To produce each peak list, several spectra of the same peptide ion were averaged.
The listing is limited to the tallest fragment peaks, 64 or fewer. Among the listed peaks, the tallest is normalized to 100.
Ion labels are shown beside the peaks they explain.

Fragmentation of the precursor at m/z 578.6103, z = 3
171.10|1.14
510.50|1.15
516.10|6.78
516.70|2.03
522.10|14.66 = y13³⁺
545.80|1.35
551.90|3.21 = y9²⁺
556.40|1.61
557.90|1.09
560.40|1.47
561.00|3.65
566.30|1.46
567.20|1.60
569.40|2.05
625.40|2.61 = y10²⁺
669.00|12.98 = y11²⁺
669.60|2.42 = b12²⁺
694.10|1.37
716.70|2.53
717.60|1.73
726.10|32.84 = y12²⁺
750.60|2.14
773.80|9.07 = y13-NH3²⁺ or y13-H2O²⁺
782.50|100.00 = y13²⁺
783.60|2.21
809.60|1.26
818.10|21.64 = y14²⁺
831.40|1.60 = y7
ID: VALNSM(+15.99)DRPSYSSYK, very high, 99%
Mods: oxidation on M6 | Molecular formula: C74H116N20O26S | Monoisotopic mass: 1732.8090 Da | Intensity explained: 85% | Species: Schizosaccharomyces pombe | Residues the ladder does not order: D7-R8, P9-S12, S13-K15

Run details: Source organism: Schizosaccharomyces pombe. For these spectra the fragmentation method was CID. Fragment m/z values are accurate only to about 0.5.